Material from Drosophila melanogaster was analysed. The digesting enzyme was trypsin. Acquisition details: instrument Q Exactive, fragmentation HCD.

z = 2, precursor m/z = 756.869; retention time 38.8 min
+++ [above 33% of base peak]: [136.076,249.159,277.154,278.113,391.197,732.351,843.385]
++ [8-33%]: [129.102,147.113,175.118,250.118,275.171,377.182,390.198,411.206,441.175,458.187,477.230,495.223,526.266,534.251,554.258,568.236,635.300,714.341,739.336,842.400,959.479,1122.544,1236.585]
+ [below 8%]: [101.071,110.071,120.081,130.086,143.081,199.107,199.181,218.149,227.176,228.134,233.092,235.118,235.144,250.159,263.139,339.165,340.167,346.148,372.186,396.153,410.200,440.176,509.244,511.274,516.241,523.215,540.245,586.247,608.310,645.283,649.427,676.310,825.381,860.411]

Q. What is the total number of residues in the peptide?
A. It contains 14 residues.

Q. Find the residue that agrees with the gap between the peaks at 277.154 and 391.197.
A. Gap: 114.043 | Match: asparagine (N) | Residue mass: 114.043

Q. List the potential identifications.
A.
  IYNYVQPTGSN[+0.9840]GAK 0.99

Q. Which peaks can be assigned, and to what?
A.
| m/z | ion |
|---|---|
| 101.071 | imm. Q |
| 129.102 | y1-H2O |
| 130.086 | y1-NH3 |
| 136.076 | imm. Y |
| 147.113 | y1 |
| 199.107 | internal PT |
| 218.149 | y2 |
| 228.134 | internal VQ |
| 235.144 | internal YV-CO |
| 249.159 | a2 |
| 250.118 | internal YN-CO |
| 263.139 | internal YV |
| 275.171 | y3 |
| 277.154 | b2 |
| 278.113 | internal YN |
| 372.186 | y4-H2O |
| 377.182 | internal NYV |
| 390.198 | y4 |
| 391.197 | b3 |
| 441.175 | internal YNY |
| 458.187 | internal PTGSN[+0.9840] |
| 477.230 | y5 |
| 516.241 | y6-H2O |
| 526.266 | a4 |
| 534.251 | y6 |
| 540.245 | internal YNYV |
| 554.258 | b4 |
| 635.300 | y7 |
| 714.341 | y8-H2O |
| 732.351 | y8 |
| 842.400 | y9-H2O |
| 843.385 | y9-NH3 |
| 860.411 | y9 |
| 959.479 | y10 |
| 1122.544 | y11 |
| 1236.585 | y12 |

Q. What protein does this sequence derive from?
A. Protein lin-54 homolog (mip120, A1Z9E2), residues 601 to 614; number of other genes with the same peptide: 1.

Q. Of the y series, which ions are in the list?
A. y1, y2, y3, y4, y5, y6, y7, y8, y9, y10, y11 and y12.

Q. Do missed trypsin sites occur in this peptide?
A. Count: 0.

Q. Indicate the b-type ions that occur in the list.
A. b2, b3 and b4.